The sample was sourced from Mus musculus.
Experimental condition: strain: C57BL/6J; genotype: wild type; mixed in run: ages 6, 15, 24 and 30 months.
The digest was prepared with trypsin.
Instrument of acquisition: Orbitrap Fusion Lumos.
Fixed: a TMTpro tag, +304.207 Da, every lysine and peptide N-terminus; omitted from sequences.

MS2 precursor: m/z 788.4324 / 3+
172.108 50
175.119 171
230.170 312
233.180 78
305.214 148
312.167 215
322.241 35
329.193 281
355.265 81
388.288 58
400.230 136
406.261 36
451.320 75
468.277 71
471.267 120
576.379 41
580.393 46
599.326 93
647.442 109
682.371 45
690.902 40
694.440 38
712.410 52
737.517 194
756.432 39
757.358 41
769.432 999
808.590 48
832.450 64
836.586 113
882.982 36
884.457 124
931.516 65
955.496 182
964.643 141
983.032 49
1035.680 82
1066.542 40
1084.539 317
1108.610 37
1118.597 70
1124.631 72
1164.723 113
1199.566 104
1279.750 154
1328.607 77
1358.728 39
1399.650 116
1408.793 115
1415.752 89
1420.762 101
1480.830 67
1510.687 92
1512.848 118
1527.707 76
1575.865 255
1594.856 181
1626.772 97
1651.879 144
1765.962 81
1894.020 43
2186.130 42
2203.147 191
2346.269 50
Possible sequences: {"KVQAEDEAN(+0.98)GLQAAPGR": "confident"}
Chemical formula: C88[13C]14H169N25[15N]4O34
Monoisotopic mass: 2362.2738 Da
Precursor mass error: +0.7 ppm
Matched intensity: 64%
Cleavages seen: 15 of 16
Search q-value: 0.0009
Source protein: CAP-Gly domain-containing linker protein 1 (Clip1, Q922J3)
Neutral mass: 2362.275 Da
Order not fixed by the main ion series: P15-G16
What each peak is:
- 175.119: y1
- 305.214: intact tag
- 312.167: y3-NH3
- 329.193: y3
- 400.230: y4
- 471.267: y5
- 599.326: y6
- 712.410: y7
- 737.517: b1
- 769.432: y8
- 808.590: a2
- 836.586: b2
- 882.982: b11(2+)
- 884.457: y9
- 955.496: y10
- 964.643: b3
- 1035.680: b4
- 1084.539: y11
- 1164.723: b5
- 1199.566: y12
- 1279.750: b6
- 1328.607: y13
- 1399.650: y14
- 1408.793: b7
- 1510.687: y15-NH3
- 1527.707: y15
- 1594.856: b9
- 1626.772: y16
- 1651.879: b10